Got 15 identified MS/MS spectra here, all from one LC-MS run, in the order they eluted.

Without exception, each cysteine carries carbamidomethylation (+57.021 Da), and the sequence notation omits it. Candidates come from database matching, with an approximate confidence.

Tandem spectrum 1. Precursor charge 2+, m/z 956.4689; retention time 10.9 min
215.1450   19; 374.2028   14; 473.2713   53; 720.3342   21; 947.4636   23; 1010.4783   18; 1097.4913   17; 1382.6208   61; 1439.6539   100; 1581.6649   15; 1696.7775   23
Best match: SKGTVGPSTSGSSGASTSSAAK
Match probability: 0.90
Alternative assignments: none
Mods: none
Backbone bonds with an ion: 6 of 21
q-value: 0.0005
Source protein: Uncharacterized protein (100677997, A0A7M7IVL4)
Observed mass: 1910.923 Da
Marked peaks: 374.20 = b4+, 473.27 = b5+, 720.33 = y17++, 947.46 = prec-H2O++, 1010.48 = y12+, 1097.49 = y13+, 1382.62 = y16+, 1439.65 = y17+, 1696.78 = y20+

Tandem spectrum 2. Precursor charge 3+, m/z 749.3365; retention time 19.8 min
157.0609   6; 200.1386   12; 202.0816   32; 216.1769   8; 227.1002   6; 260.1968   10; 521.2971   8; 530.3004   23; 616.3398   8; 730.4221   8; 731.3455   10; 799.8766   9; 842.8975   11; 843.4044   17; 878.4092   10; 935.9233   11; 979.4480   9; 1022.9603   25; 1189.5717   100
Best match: SNSSDASSATQHQVDDAAAQQK
Match probability: 0.90
Alternative assignments: none
Mods: none
Backbone bonds with an ion: 6 of 21
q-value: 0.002
Observed mass: 2244.988 Da
Marked peaks: 202.08 = b2+, 616.34 = y6+, 842.90 = y16++, 843.40 = y16++ isotope, 878.41 = y17++, 935.92 = y18++, 979.45 = y19++, 1022.96 = y20++

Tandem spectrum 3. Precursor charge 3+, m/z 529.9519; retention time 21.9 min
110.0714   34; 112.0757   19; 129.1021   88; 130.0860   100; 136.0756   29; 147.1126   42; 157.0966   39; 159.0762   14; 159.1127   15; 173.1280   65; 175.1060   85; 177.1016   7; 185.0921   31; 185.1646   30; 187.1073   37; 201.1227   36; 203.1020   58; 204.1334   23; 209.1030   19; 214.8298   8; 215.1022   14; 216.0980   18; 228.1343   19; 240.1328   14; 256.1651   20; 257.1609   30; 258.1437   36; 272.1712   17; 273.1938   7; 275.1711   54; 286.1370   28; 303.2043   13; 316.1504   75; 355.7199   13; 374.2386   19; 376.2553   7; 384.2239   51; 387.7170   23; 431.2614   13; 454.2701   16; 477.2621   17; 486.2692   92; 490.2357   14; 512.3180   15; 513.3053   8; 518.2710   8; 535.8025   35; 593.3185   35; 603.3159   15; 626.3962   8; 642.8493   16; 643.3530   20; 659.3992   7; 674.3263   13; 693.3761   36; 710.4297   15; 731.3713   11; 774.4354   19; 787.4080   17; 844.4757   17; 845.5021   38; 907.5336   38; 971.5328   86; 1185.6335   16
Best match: TTTVDVPTM[+15.9949]HITKK
Match probability: 0.99
Alternative assignments: none
Mods: oxidation on M9
Backbone bonds with an ion: 8 of 13
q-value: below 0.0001
Observed mass: 1586.834 Da
Marked peaks: 110.07 = imm. H, 129.10 = y1-H2O+, 130.09 = y1-NH3+, 147.11 = y1+, 175.11 = a2+, 185.09 = b2-H2O+, 203.10 = b2+, 286.14 = b3-H2O+, 316.15 = internal-TVD, 376.26 = y3+, 454.27 = y8-CH4SO++, 477.26 = y8-H2O++, 486.27 = y8++, 535.80 = y9++, 593.32 = y10++, 626.40 = y5+, 642.85 = y11++, 643.35 = y11++ isotope, 693.38 = y12++, 907.53 = y8-CH4SO+, 971.53 = y8+, 1185.63 = y10+

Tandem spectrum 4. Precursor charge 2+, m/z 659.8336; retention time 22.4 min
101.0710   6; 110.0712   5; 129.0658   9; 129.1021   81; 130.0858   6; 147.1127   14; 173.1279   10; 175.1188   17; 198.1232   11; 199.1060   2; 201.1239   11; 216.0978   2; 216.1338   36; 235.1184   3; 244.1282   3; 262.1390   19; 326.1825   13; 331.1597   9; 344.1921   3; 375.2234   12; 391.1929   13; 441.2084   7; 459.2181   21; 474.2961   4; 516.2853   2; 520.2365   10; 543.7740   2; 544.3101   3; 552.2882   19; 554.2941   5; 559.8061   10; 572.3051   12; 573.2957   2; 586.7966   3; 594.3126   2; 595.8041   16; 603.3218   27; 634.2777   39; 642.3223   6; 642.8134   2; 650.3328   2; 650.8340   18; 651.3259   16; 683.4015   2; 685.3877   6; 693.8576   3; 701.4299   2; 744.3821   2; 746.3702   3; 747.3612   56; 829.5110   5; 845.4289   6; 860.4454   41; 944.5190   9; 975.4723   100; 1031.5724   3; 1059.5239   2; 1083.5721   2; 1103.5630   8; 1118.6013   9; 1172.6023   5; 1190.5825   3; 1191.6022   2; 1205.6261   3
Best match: GASKDILNESER
Match probability: 0.99
Alternative assignments: none
Mods: none
Backbone bonds with an ion: 9 of 11
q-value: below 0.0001
Source protein: T-complex protein 1 subunit gamma (A0A7M6UMW5)
Observed mass: 1317.653 Da
Marked peaks: 101.07 = a2+, 129.07 = b2+, 175.12 = y1+, 198.12 = internal-SK-H2O, 216.10 = b3+, 216.13 = internal-SK, 244.13 = internal-KD, 326.18 = b4-H2O+, 331.16 = internal-SKD, 344.19 = b4+, 391.19 = y3+, 441.21 = b5-H2O+, 459.22 = b5+, 520.24 = y4+, 543.77 = y9-NH3++, 544.31 = a6+, 552.29 = y9++, 554.29 = b6-H2O+, 572.31 = b6+, 586.80 = y10-H2O++, 595.80 = y10++, 634.28 = y5+, 685.39 = b7+, 747.36 = y6+, 860.45 = y7+, 975.47 = y8+, 1103.56 = y9+

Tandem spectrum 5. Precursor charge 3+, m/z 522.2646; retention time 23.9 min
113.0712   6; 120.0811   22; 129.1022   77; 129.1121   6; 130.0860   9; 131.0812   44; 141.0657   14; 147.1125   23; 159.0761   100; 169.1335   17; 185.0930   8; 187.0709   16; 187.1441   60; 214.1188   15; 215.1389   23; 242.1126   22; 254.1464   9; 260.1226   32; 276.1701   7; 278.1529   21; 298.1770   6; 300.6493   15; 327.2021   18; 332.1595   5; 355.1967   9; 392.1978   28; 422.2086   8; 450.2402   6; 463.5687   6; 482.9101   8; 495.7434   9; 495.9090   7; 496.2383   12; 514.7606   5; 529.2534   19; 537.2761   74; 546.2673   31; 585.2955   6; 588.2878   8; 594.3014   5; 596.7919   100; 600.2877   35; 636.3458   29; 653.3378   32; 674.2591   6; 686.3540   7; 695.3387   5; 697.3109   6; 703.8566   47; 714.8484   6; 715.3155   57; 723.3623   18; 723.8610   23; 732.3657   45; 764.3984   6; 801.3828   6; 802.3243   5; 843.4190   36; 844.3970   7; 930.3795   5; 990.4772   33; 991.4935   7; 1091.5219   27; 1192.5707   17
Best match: TGTITTFKDAHNMK
Match probability: 0.99
Alternative assignments: none
Mods: none
Backbone bonds with an ion: 13 of 13
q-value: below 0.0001
Source protein: Tr-type G domain-containing protein (A0A7M7G7I0)
Observed mass: 1563.772 Da
Marked peaks: 120.08 = imm. F, 129.10 = y1-H2O+, 130.09 = y1-NH3+, 131.08 = a2+, 141.07 = b2-H2O+, 147.11 = y1+, 159.08 = b2+, 187.14 = internal-TI-CO, 215.14 = internal-TI, 242.11 = b3-H2O+, 260.12 = b3+, 276.17 = internal-FK, 278.15 = y2+, 300.65 = y5++, 355.20 = b4-H2O+, 392.20 = y3+, 422.21 = y7++, 495.74 = y8++, 529.25 = y4+, 546.27 = y9++, 596.79 = y10++, 600.29 = y5+, 653.34 = y11++, 695.34 = y12-NH3++, 697.31 = y6-H2O+, 703.86 = y12++, 715.32 = y6+, 723.36 = y13-H2O++, 723.86 = y13-NH3++, 732.37 = y13++, 843.42 = y7+, 990.48 = y8+, 1091.52 = y9+, 1192.57 = y10+
Likely co-fragmented peptide: GEDKDEQQVSQFR (3+, m/z 522.58): 187.07 = b2+, 537.28 = y4+, 636.35 = y5+, 674.26 = b6+, 764.40 = y6+, 802.32 = b7+, 930.38 = b8+

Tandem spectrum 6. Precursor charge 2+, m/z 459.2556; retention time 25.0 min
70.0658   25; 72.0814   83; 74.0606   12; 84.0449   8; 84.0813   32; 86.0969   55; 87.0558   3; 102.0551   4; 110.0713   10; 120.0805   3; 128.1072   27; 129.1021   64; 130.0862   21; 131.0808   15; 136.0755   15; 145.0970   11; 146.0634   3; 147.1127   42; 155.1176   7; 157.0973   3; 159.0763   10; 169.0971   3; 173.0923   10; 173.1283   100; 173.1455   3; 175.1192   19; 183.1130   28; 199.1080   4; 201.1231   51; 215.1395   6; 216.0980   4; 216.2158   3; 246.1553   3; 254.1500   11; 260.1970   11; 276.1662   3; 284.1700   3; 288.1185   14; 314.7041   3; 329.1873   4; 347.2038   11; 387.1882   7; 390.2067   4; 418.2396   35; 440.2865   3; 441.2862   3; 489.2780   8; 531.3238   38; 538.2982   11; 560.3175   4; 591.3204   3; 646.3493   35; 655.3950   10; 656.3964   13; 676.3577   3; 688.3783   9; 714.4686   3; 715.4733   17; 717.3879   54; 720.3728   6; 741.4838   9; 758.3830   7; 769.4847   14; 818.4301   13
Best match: VTADIAATR
Match probability: 0.99
Alternative assignments: none
Mods: none
Backbone bonds with an ion: 8 of 8
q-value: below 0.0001
Observed mass: 916.497 Da
Marked peaks: 72.08 = imm. V, 74.06 = imm. T, 86.10 = imm. L/I, 145.10 = internal-TA-CO, 173.09 = internal-TA, 173.13 = a2+, 175.12 = y1+, 183.11 = b2-H2O+, 201.12 = b2+, 254.15 = b3-H2O+, 276.17 = y2+, 288.12 = internal-TAD, 347.20 = y3+, 387.19 = b4+, 418.24 = y4+, 531.32 = y5+, 646.35 = y6+, 717.39 = y7+, 818.43 = y8+

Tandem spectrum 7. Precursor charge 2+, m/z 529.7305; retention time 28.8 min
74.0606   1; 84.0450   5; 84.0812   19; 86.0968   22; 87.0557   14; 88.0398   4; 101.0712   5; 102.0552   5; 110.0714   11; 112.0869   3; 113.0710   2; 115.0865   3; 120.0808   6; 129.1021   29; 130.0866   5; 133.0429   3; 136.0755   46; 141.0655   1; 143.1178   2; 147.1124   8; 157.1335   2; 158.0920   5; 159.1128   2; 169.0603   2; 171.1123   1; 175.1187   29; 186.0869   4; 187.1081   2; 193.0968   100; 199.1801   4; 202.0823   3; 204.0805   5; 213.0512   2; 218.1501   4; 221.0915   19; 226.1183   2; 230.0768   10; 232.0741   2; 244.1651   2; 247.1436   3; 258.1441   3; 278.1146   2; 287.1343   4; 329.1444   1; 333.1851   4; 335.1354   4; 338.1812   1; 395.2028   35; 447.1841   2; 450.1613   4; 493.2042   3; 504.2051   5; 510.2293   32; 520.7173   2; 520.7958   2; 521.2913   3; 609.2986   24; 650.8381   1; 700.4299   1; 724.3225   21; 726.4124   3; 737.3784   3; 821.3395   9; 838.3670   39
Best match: GYNDVDGYR
Match probability: 0.99
Alternative assignments: none
Mods: none
Backbone bonds with an ion: 7 of 8
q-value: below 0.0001
Source protein: Fumarylacetoacetase (100117860, A0A7M6UW53)
Observed mass: 1057.446 Da
Marked peaks: 87.06 = imm. N, 88.04 = imm. D, 112.09 = imm. R-NH3, 136.08 = imm. Y, 158.09 = y1-NH3+, 175.12 = y1+, 193.10 = a2+, 202.08 = internal-ND-CO, 221.09 = b2+, 230.08 = internal-ND, 278.11 = internal-YN, 329.14 = internal-NDV, 335.14 = b3+, 338.18 = y2+, 395.20 = y3+, 450.16 = b4+, 493.20 = y4-NH3+, 510.23 = y4+, 609.30 = y5+, 724.32 = y6+, 821.34 = y7-NH3+, 838.37 = y7+

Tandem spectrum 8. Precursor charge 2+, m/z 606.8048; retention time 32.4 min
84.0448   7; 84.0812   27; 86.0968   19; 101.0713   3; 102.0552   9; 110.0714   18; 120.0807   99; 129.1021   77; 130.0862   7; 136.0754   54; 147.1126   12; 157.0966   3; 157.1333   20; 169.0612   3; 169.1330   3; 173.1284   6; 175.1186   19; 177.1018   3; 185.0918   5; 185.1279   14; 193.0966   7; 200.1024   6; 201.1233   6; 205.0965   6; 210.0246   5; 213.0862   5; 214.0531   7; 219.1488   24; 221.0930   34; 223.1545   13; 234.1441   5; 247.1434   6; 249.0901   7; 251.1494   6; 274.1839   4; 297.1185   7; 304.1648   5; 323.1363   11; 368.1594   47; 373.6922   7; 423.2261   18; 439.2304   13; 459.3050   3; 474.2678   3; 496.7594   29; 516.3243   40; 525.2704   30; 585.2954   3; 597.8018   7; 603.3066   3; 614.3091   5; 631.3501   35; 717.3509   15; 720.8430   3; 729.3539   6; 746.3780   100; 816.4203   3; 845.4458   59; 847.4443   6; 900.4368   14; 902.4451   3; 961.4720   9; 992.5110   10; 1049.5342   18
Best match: YGFVDDGGKVR
Match probability: 0.99
Alternative assignments: none
Mods: none
Backbone bonds with an ion: 9 of 10
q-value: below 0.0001
Observed mass: 1211.595 Da
Marked peaks: 84.08 = imm. K-NH3, 120.08 = imm. F, 136.08 = imm. Y, 175.12 = y1+, 177.10 = internal-GF-CO, 193.10 = a2+, 205.10 = internal-GF, 219.15 = internal-FV-CO, 221.09 = b2+, 247.14 = internal-FV, 274.18 = y2+, 304.16 = internal-GFV, 368.16 = b3+, 373.69 = y7++, 423.23 = y8++, 459.31 = y4+, 496.76 = y9++, 516.32 = y5+, 525.27 = y10++, 597.80 = prec-H2O++, 631.35 = y6+, 729.35 = y7-NH3+, 746.38 = y7+, 845.45 = y8+, 992.51 = y9+, 1049.53 = y10+
Likely co-fragmented peptide: KVGIM[+15.9949]NADGTVNEEVAR (3+, m/z 606.97): 474.27 = y4+, 603.31 = y5+, 717.35 = y6+, 816.42 = y7+

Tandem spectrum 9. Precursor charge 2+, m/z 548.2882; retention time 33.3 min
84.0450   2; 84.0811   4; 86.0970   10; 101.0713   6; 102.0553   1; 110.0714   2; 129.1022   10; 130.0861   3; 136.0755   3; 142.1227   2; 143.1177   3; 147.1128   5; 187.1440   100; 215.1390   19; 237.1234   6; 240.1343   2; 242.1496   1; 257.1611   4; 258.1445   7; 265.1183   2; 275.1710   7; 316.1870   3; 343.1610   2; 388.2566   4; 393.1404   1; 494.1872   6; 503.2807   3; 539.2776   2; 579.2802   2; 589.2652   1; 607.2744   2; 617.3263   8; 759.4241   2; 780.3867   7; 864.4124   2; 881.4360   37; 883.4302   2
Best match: TITYNDIQK
Match probability: 0.99
Alternative assignments: none
Mods: none
Backbone bonds with an ion: 7 of 8
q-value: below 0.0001
Source protein: Apolipophorins (100120378, A0A7M7G5E8)
Observed mass: 1094.562 Da
Marked peaks: 84.05 = imm. Q-NH3, 84.08 = imm. K-NH3, 86.10 = imm. L/I, 101.07 = imm. Q, 129.10 = y1-H2O+, 130.09 = y1-NH3+, 136.08 = imm. Y, 147.11 = y1+, 187.14 = a2+, 215.14 = b2+, 237.12 = internal-TY-CO, 242.15 = internal-IQ, 257.16 = y2-H2O+, 258.14 = y2-NH3+, 265.12 = internal-TY, 275.17 = y2+, 316.19 = b3+, 343.16 = internal-NDI, 388.26 = y3+, 393.14 = internal-YND, 494.19 = internal-TYND, 503.28 = y4+, 539.28 = prec-H2O++, 617.33 = y5+, 780.39 = y6+, 864.41 = y7-NH3+, 881.44 = y7+

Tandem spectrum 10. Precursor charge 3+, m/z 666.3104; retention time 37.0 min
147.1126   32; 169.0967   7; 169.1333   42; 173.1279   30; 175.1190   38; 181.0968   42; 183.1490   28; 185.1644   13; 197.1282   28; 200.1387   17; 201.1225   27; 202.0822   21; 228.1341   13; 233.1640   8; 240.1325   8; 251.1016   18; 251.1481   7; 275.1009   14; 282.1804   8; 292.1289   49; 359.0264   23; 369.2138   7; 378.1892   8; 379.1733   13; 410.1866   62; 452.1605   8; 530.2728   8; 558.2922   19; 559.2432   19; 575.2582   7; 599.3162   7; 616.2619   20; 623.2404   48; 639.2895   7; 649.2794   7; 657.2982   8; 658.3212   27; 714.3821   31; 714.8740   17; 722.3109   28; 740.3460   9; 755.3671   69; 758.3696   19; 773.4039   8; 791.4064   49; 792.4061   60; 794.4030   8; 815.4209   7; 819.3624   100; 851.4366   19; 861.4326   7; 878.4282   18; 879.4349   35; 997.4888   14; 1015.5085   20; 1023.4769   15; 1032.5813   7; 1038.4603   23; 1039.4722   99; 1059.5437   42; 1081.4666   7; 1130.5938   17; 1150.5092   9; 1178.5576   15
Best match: LSENGKELGSYPVEDGM[+15.9949]R
Match probability: 0.90
Alternative assignments: none
Mods: oxidation on M17
Backbone bonds with an ion: 8 of 17
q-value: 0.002
Source protein: CAP-Gly domain-containing protein (100115947, A0A7M7GDJ0)
Observed mass: 1995.909 Da
Marked peaks: 173.13 = a2+, 175.12 = y1+, 201.12 = b2+, 378.19 = y7-CH4SO++, 379.17 = y3+, 410.19 = y7++, 559.24 = y5-CH4SO+, 623.24 = y5+, 722.31 = y6+, 740.35 = b7-H2O+, 755.37 = y7-CH4SO+, 758.37 = b7+, 819.36 = y7+, 997.49 = b10-H2O+, 1015.51 = b10+, 1178.56 = b11+

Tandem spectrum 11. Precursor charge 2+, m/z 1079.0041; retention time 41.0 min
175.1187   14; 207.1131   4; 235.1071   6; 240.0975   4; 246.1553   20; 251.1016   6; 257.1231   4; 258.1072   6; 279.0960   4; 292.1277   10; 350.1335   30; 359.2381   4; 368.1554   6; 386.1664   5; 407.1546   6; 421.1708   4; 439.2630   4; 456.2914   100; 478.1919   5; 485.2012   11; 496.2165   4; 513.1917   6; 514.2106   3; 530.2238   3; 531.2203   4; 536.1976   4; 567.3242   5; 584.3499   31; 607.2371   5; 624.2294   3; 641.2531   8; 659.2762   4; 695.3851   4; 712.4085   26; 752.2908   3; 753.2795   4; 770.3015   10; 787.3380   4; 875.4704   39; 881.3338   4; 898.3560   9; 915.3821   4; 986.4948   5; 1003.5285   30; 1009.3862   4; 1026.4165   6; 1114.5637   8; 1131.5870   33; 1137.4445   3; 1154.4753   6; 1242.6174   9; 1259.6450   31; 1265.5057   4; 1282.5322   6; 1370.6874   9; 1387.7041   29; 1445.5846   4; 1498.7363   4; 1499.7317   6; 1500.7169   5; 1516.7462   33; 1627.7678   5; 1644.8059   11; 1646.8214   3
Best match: YADYQEQQQQYQQPIAR
Match probability: 0.90
Alternative assignments: none
Mods: none
Backbone bonds with an ion: 15 of 16
Observed mass: 2155.994 Da
Marked peaks: 175.12 = y1+, 207.11 = a2+, 235.11 = b2+, 240.10 = internal-QE-H2O, 246.16 = y2+, 251.10 = internal-DY-CO, 257.12 = internal-QQ, 258.11 = internal-QE, 279.10 = internal-DY, 292.13 = internal-YQ, 350.13 = b3+, 359.24 = y3+, 368.16 = internal-QEQ-H2O, 386.17 = internal-QEQ, 407.15 = internal-DYQ, 421.17 = internal-YQE, 439.26 = y4-NH3+, 456.29 = y4+, 478.19 = internal-ADYQ, 485.20 = a4+, 513.19 = b4+, 536.20 = internal-DYQE, 567.32 = y5-NH3+, 584.35 = y5+, 624.23 = b5-NH3+, 641.25 = b5+, 695.39 = y6-NH3+, 712.41 = y6+, 752.29 = b6-H2O+, 770.30 = b6+, 875.47 = y7+, 881.33 = b7-NH3+, 898.36 = b7+, 986.49 = y8-NH3+, 1003.53 = y8+, 1009.39 = b8-NH3+, 1026.42 = b8+, 1114.56 = y9-NH3+, 1131.59 = y9+, 1137.44 = b9-NH3+, 1154.48 = b9+, 1242.62 = y10-NH3+, 1259.65 = y10+, 1265.51 = b10-NH3+, 1282.53 = b10+, 1370.69 = y11-NH3+, 1387.70 = y11+, 1445.58 = b11+, 1498.74 = y12-H2O+, 1499.73 = y12-NH3+, 1516.75 = y12+, 1627.77 = y13-NH3+, 1644.81 = y13+

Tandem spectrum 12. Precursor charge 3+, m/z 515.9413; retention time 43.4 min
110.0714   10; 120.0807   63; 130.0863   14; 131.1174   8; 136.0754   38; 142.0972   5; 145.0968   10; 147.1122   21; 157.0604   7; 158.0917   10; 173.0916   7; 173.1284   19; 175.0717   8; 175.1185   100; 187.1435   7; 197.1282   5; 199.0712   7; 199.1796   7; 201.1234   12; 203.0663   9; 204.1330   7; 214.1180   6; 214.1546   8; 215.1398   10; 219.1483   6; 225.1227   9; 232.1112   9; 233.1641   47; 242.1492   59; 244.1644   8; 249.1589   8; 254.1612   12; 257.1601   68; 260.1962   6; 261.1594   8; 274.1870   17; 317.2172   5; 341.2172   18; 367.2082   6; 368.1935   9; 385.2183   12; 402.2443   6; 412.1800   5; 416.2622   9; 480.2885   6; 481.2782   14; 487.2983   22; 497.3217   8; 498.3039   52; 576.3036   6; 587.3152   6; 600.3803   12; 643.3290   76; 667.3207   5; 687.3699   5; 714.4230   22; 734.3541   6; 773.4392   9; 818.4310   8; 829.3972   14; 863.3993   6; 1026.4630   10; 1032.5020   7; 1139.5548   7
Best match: FLPRPGPNDEYIK
Match probability: 0.90
Alternative assignments: none
Mods: none
Backbone bonds with an ion: 4 of 12
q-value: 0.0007
Observed mass: 1544.802 Da
Marked peaks: 120.08 = imm. F, 130.09 = y1-NH3+, 136.08 = imm. Y, 147.11 = y1+, 233.16 = a2+, 260.20 = y2+, 261.16 = b2+, 643.33 = y11++, 1032.50 = y9+
Likely co-fragmented peptide: ESVNLAQIR (2+, m/z 515.29): 175.12 = y1+, 416.26 = y3+, 487.30 = y4+, 600.38 = y5+, 714.42 = y6+

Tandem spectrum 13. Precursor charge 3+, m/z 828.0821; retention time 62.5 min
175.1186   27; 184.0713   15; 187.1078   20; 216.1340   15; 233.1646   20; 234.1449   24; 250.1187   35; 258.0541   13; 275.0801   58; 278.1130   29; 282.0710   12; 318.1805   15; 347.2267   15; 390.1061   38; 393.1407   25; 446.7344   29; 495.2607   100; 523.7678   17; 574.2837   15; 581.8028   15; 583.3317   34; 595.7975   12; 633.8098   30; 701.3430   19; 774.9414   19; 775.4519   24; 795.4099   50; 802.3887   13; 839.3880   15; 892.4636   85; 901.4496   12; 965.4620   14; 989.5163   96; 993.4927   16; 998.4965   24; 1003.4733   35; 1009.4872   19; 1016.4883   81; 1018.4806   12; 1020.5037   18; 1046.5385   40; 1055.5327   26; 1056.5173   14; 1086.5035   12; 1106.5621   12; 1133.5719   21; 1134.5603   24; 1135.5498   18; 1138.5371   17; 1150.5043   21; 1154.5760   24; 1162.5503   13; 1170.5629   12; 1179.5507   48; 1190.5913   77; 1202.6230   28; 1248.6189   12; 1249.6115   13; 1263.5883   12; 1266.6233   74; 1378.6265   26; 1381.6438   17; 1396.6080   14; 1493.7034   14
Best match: DVSKGDVLSDYIGSGPPPDTGLHR
Match probability: 0.99
Alternative assignments: none
Mods: none
Backbone bonds with an ion: 13 of 23
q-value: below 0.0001
Source protein: Uncharacterized protein (100117585, A0A7M7G3Y8)
Observed mass: 2481.224 Da
Marked peaks: 175.12 = y1+, 187.11 = a2+, 216.13 = internal-SK, 446.73 = y8++, 495.26 = y9++, 523.77 = y10++, 583.33 = y5+, 595.80 = y12++, 701.34 = b7+, 795.41 = y7+, 892.46 = y8+, 989.52 = y9+, 998.50 = y19++, 1016.49 = b10+, 1018.48 = y20-NH3++, 1046.54 = y10+, 1133.57 = y11+, 1134.56 = y22++, 1179.55 = b11+, 1190.59 = y12+, 1493.70 = b15+
Likely co-fragmented peptide: NCDPNGPLM[+15.9949]MYISK (2+, m/z 828.36): 234.14 = y2+, 275.08 = b2+, 347.23 = y3+, 390.11 = b3+, 901.45 = y7+, 1266.62 = y11+, 1381.64 = y12+

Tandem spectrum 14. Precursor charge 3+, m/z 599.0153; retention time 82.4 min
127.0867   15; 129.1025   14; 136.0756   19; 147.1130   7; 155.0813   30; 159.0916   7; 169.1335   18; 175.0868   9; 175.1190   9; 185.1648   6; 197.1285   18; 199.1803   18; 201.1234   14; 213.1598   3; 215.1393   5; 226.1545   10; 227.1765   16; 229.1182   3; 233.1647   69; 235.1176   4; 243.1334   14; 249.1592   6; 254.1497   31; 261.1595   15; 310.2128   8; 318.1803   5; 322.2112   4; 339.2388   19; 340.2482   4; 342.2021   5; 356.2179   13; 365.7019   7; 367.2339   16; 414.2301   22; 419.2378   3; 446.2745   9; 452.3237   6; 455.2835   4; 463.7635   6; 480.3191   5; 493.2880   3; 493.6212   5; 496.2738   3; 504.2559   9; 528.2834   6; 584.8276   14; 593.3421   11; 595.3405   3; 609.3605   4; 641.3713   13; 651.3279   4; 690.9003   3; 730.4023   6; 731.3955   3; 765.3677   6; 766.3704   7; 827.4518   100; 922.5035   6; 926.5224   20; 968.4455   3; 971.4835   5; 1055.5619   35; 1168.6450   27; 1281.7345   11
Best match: FLGPVIIEVPHFASLR
Match probability: 0.99
Alternative assignments: none
Mods: none
Backbone bonds with an ion: 12 of 15
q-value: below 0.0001
Observed mass: 1794.024 Da
Marked peaks: 127.09 = internal-GP-CO, 155.08 = internal-GP, 169.13 = internal-PV-CO, 175.12 = y1+, 185.16 = internal-VI-CO, 197.13 = internal-PV, 199.18 = internal-II-CO, 201.12 = internal-SL, 213.16 = internal-VI, 215.14 = internal-IE-CO, 227.18 = internal-II, 229.12 = internal-EV, 233.16 = a2+, 235.12 = internal-PH, 243.13 = internal-IE, 254.15 = internal-GPV, 261.16 = b2+, 310.21 = internal-PVI, 318.18 = b3+, 342.20 = internal-IEV, 356.22 = internal-IIE, 365.70 = y6++, 367.23 = internal-LGPV, 414.23 = y7++, 446.27 = y4+, 455.28 = internal-VIIE, 463.76 = y8++, 493.29 = y13+++, 493.62 = y13+++ isotope, 528.28 = y9++, 584.83 = y10++, 593.34 = y5+, 641.37 = y11++, 690.90 = y12++, 730.40 = y6+, 827.45 = y7+, 926.52 = y8+, 1055.56 = y9+, 1168.65 = y10+, 1281.73 = y11+

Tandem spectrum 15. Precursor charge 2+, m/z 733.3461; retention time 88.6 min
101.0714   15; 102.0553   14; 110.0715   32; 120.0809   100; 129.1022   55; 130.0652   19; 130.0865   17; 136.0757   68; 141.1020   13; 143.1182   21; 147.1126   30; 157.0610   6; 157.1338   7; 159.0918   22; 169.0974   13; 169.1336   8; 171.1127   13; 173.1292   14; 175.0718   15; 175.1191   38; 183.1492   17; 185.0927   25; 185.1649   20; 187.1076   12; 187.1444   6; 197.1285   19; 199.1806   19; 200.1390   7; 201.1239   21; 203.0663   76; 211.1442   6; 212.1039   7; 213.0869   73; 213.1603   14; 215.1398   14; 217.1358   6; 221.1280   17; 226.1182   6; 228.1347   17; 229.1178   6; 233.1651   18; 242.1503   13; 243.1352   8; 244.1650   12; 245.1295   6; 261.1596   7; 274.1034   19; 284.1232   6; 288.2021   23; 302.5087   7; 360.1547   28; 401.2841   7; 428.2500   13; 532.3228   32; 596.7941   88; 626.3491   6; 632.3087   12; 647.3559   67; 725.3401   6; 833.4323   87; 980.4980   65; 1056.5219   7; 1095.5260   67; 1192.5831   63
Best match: SDAPDFWDMILR
Match probability: 0.99
Alternative assignments: none
Mods: none
Backbone bonds with an ion: 10 of 11
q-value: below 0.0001
Observed mass: 1464.678 Da
Marked peaks: 120.08 = imm. F, 141.10 = internal-AP-CO, 159.09 = imm. W, 169.10 = internal-AP, 175.07 = a2+, 175.12 = y1+, 185.09 = internal-PD-CO, 203.07 = b2+, 213.09 = internal-PD, 217.14 = internal-MI-CO, 245.13 = internal-MI, 274.10 = b3+, 284.12 = internal-DAP, 288.20 = y2+, 360.15 = internal-PDF, 401.28 = y3+, 532.32 = y4+, 596.79 = y9++, 632.31 = y10++, 647.36 = y5+, 833.43 = y6+, 980.50 = y7+, 1095.53 = y8+, 1192.58 = y9+

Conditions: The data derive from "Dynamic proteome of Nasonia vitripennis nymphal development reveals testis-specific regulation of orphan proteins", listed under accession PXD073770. Biological source: Nasonia vitripennis. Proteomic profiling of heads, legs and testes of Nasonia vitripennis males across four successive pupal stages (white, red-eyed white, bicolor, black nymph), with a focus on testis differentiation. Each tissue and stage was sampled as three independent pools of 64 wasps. The proteins had been digested by trypsin. Recorded on Q Exactive HF.